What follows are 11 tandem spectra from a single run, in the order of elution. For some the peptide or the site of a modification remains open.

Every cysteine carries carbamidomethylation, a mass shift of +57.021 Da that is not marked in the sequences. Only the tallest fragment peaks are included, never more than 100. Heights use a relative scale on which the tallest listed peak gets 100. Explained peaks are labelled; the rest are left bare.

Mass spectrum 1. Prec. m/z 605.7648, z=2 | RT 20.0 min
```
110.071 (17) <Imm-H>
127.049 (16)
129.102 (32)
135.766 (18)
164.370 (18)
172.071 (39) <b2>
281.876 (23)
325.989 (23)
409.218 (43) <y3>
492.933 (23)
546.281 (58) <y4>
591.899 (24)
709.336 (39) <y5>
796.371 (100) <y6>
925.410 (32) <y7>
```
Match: GNNESYHYAR
Match confidence: 99%
Precursor mass error: -1.0 ppm
Species: Homo sapiens
Neutral mass: 1209.515 Da

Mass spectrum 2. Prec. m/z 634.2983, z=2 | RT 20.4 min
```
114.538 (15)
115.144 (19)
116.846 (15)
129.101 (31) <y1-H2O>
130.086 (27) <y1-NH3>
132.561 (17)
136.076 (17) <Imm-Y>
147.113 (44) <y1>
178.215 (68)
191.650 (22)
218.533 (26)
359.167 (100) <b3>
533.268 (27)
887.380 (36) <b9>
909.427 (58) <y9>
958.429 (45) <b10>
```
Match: RSDPGTSGEAYK
Match confidence: 90%
Precursor mass error: -1.6 ppm
Species: Homo sapiens
Neutral mass: 1266.582 Da

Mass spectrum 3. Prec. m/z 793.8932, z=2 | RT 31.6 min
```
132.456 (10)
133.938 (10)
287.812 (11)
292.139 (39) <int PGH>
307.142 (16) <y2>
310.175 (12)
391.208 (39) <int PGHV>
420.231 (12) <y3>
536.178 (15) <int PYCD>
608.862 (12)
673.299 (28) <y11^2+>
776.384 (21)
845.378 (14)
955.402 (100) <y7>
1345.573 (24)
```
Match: LKPGHVPYCDLCK
Match confidence: 90%
Precursor mass error: -1.7 ppm
Species: Homo sapiens
Neutral mass: 1585.772 Da

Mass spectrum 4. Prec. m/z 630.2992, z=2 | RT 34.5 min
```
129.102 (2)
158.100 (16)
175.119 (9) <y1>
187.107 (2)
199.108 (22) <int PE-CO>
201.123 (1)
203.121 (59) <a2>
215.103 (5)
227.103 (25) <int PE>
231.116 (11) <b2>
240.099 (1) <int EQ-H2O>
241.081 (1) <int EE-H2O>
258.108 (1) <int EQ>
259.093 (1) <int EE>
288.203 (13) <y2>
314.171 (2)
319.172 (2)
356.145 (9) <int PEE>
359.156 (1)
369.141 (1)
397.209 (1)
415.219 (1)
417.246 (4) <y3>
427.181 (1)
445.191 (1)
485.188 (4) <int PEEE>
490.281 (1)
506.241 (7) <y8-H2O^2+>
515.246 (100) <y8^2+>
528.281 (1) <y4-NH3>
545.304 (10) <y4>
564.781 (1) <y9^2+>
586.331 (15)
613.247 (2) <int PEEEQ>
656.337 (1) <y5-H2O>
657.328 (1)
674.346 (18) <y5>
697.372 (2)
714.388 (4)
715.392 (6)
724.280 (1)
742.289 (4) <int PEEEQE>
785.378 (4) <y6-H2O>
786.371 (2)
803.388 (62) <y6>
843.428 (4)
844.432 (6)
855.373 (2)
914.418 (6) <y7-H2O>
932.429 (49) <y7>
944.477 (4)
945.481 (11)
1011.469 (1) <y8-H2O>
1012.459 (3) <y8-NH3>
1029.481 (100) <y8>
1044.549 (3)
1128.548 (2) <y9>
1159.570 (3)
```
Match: MVPEEEQELR
Match confidence: 99%
Precursor mass error: -2.0 ppm
Species: Homo sapiens
Neutral mass: 1258.584 Da
Probably mixed in: VDVTEQPGLSGR/2 at m/z 629.32, with 215.10 is b2 | 314.17 is b3 | 319.17 is y3 | 415.22 is b4 | 586.33 is y6 | 714.39 is y7 | 843.43 is y8 | 944.48 is y9

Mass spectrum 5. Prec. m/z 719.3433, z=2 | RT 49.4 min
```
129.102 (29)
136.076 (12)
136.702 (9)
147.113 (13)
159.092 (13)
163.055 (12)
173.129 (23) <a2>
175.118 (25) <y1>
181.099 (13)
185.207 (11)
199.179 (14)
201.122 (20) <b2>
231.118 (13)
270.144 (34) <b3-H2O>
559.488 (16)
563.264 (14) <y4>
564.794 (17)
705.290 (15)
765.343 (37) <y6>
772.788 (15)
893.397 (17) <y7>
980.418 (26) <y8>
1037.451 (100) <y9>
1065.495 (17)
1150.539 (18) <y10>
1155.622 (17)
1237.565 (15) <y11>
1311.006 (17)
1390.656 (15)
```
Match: ISSLGSQAMQMER
Match confidence: 99%
Precursor mass error: -2.2 ppm
Species: Homo sapiens
Neutral mass: 1436.672 Da

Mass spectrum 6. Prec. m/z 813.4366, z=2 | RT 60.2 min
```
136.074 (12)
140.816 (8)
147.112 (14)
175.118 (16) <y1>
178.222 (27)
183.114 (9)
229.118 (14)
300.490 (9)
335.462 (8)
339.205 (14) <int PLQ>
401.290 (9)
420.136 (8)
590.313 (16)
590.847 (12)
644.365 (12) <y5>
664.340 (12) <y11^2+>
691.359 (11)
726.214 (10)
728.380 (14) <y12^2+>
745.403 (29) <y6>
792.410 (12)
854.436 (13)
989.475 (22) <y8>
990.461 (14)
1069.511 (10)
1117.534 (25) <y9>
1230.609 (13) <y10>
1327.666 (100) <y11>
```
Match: GLKPLQEDTPQLMR
Match confidence: 99%
Precursor mass error: -1.2 ppm
Species: Homo sapiens
Neutral mass: 1624.859 Da

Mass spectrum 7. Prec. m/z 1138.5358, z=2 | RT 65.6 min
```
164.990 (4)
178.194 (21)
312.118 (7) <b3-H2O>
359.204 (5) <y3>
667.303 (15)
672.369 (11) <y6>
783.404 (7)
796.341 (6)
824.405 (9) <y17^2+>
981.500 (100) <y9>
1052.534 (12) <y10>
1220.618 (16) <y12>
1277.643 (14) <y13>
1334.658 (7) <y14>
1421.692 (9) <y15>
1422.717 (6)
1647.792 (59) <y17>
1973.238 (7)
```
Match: EAEGELPESGGPAAPPDAELSPR
Match confidence: 90%
Precursor mass error: -1.5 ppm
Species: Homo sapiens
Neutral mass: 2275.057 Da

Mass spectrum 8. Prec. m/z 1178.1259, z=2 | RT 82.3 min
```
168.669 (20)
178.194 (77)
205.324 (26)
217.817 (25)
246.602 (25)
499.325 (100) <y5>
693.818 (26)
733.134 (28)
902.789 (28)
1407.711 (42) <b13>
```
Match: ALEGCSPDHTIILLAHQPLAAK
Match confidence: 60%
Neutral mass: 2354.237 Da

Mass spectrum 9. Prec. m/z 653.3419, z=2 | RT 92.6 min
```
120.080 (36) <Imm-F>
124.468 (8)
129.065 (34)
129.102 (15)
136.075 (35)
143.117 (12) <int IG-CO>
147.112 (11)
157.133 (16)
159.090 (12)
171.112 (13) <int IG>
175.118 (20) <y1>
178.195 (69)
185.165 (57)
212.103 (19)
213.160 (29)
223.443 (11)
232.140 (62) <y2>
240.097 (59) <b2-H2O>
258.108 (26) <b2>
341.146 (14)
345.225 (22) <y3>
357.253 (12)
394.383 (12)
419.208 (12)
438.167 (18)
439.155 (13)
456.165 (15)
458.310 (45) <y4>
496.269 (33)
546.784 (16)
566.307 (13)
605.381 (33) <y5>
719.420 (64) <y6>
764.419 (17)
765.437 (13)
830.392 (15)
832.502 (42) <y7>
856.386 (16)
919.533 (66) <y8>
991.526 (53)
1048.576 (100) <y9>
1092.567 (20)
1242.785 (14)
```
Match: EQESLNFLIGR
Match confidence: 99%
Precursor mass error: -2.5 ppm
Species: Homo sapiens
Neutral mass: 1304.669 Da

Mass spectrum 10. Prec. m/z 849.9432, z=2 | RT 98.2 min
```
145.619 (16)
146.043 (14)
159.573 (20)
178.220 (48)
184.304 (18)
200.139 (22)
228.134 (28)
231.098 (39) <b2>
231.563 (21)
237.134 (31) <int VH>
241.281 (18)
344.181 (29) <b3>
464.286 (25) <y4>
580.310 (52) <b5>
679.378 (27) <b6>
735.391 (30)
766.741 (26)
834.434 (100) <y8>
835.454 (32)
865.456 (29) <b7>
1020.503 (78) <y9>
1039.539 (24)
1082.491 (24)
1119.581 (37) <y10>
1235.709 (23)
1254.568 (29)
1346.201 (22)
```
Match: TEIVHVWPGTDGFLK
Match confidence: 90%
Precursor mass error: -3.4 ppm
Species: Homo sapiens
Neutral mass: 1697.872 Da

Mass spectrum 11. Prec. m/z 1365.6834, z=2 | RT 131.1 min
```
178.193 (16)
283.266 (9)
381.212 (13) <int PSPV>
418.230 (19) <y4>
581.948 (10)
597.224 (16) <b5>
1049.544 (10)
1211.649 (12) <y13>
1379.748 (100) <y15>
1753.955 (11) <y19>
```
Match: (-17.03)-QPSWDPSPVSSTVPAPSPLSAAAVSPSK
Match confidence: 60%
Neutral mass: 2729.352 Da

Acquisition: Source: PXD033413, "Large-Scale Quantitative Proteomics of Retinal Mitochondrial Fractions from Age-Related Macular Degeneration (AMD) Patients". Species of origin: Homo sapiens. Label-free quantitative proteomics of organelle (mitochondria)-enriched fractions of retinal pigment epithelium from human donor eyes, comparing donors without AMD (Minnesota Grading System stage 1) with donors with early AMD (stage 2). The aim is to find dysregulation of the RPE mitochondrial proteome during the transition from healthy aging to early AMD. Sample conditions: material: retinal pigment epithelium, organelle-enriched fraction; clinical group: no AMD (Minnesota Grading System stage 1). The sample was digested using trypsin. MS/MS acquired on Orbitrap Fusion Lumos.